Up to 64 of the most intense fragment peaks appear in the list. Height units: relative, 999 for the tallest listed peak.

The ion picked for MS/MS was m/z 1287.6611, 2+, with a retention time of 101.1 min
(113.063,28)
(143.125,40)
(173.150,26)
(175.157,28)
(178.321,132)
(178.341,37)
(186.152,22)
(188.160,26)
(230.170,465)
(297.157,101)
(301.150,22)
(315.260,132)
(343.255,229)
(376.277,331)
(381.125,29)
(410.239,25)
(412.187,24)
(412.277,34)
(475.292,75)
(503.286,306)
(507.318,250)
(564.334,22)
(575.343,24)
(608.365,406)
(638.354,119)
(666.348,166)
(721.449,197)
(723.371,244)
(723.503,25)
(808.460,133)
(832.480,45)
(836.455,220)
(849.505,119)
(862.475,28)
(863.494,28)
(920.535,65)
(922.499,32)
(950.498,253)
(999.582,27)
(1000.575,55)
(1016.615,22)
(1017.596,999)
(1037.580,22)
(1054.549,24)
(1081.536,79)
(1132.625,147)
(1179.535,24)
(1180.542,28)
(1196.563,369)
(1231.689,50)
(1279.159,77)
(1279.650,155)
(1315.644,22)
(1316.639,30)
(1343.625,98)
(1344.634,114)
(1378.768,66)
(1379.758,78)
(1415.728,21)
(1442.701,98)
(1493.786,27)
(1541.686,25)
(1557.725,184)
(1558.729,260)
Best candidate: [TMT6plex]-LC[Carbamidomethyl]YGLNMDFVDPAQITMK[TMT6plex] (almost certain)
Theoretical neutral mass: 2573.3098 Da
Bond coverage: 17 of 17
Order not fixed by the main ion series: none
Peak annotations: intact tag at 230.170, int PAQ at 297.157, a1 at 315.260, b1 at 343.255, y1 at 376.277, int C[Carbamidomethyl]YG at 381.125, int PAQI at 410.239, a2 at 475.292, b2 at 503.286, y2 at 507.318, y3 at 608.365, a3 at 638.354, b3 at 666.348, y4 at 721.449, b4 at 723.371, a5 at 808.460, y5-NH3 at 832.480, b5 at 836.455, y5 at 849.505, y6 at 920.535, a6 at 922.499, b6 at 950.498, y7-H2O at 999.582, y7-NH3 at 1000.575, y7 at 1017.596, b7 at 1081.536, y8 at 1132.625, b8-NH3 at 1179.535, b8-NH3 isotope at 1180.542, b8 at 1196.563, y9 at 1231.689, prec-NH3++ at 1279.159, prec-NH3++ isotope at 1279.650, a9 at 1315.644, a9 isotope at 1316.639, b9 at 1343.625, b9 isotope at 1344.634, y10 at 1378.768, b10 at 1442.701, y11 at 1493.786, b11 at 1557.725, b11 isotope at 1558.729

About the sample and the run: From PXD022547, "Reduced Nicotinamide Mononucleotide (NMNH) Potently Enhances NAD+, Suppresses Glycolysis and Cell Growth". Sample source (organism): Homo sapiens. Sample details: material: cultured cells. The digest was prepared with trypsin. Spectra were acquired by HCD fragmentation; the instrument was Orbitrap Fusion Lumos.